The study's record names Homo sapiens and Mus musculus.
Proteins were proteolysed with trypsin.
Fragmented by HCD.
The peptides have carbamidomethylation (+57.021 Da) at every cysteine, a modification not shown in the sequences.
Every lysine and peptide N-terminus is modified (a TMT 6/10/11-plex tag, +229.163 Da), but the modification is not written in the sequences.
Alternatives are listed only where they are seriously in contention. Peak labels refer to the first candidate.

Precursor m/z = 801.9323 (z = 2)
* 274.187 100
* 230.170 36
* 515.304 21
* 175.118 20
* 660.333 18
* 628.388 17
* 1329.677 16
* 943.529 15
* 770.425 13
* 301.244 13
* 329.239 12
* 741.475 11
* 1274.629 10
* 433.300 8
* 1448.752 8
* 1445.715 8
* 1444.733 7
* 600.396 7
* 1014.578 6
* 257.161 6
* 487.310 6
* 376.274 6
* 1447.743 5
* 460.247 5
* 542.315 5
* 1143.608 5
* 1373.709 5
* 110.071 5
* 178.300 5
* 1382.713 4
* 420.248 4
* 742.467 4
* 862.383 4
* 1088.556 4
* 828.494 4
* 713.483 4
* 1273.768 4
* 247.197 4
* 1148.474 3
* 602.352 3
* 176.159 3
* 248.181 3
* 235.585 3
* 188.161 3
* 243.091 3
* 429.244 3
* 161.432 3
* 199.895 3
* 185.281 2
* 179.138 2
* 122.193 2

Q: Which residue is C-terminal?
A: Residue: arginine (R).

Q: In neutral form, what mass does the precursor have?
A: 1601.850 Da, found by subtracting 1.00728 from the m/z and multiplying the difference by 2.

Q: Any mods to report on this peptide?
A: No reportable modification.

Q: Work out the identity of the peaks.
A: y1 +R 175.12, y2 +V 274.19, y4 +AD 460.25, y6 +AE 660.33, y8 +SD 862.38, y10 +LI 1088.56, y12 +GE 1274.63, b1 +V 329.24, b3 +GE 515.30, b4 +L 628.39, b5 +I 741.48, b6 +S 828.49, b7 +D 943.53, b8 +A 1014.58, b9 +E 1143.61, b11 +AD 1329.68, y2-NH3 257.16, a1 301.24, a3 487.31, a4 600.40, intact tag 230.17

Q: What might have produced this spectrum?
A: VGELISDAEADVR, probability 0.99

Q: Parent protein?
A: Histone-lysine N-methyltransferase EHMT2 (EHMT2, Q96KQ7, Homo sapiens), residues 1068 to 1080; the same sequence is also encoded elsewhere (other genes: 1).

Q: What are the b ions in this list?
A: b1, b3, b4, b5, b6, b7, b8, b9 and b11.

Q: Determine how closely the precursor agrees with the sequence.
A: We calculate m/z 801.9305, so the error is +2.3 ppm.